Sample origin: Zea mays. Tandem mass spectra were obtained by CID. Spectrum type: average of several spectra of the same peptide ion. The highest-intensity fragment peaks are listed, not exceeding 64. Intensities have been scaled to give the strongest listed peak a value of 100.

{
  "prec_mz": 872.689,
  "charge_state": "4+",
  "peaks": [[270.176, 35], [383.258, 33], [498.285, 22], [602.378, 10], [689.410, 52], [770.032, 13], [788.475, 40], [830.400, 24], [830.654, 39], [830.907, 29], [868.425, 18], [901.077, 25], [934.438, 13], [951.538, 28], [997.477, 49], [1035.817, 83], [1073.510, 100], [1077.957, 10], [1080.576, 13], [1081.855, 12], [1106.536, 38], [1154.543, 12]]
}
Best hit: GLVIDPYNELDHQRPSNQTETEYVSQILTK
Reliability: 0.90
Chemical formula: C152H239N41O53; Share of listed intensity explained: 68%; Residues the ladder does not order: G1-L2, P6-T21, Q26-K30
Ions assigned:
  270.18 b3
  383.26 b4
  498.29 b5
  602.38 y5
  689.41 y6
  788.48 y7
  868.43 prec-NH3⁴⁺
  951.54 y8
  1035.82 y26³⁺
  1073.51 y27³⁺
  1080.58 y9
  1106.54 y28³⁺